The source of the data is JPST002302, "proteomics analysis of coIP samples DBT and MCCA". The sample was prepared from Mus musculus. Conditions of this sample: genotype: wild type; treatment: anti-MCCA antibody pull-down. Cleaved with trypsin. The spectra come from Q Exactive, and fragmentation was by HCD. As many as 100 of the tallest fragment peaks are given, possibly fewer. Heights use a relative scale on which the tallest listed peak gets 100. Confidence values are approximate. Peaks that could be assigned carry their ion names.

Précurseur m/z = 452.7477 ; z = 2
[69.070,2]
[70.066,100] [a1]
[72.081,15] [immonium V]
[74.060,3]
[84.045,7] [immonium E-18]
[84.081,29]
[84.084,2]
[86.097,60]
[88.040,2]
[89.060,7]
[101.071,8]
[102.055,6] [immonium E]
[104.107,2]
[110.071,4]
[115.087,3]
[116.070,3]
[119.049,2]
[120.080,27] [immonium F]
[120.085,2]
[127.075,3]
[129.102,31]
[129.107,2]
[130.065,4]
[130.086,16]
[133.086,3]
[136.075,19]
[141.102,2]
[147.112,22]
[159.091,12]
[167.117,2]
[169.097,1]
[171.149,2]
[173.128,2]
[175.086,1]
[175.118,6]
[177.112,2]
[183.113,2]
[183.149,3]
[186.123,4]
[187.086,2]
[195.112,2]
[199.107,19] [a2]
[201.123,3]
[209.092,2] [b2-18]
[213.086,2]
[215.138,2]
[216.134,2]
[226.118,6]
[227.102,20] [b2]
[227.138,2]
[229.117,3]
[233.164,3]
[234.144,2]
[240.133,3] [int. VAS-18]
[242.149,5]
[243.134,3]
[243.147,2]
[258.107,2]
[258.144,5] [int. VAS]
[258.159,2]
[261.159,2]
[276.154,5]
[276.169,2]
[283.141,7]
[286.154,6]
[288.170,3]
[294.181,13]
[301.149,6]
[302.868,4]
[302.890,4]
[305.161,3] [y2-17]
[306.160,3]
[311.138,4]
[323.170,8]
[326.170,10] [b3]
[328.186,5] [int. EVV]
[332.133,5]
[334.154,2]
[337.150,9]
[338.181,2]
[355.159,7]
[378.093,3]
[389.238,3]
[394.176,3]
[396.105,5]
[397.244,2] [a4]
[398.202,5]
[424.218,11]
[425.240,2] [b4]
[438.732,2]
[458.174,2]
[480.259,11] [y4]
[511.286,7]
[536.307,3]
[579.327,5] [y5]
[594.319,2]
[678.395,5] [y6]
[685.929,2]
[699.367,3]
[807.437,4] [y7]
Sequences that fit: {"(+26)-AEVVASRF": "uncertain, 40%"}
Observed mass: 903.481 Da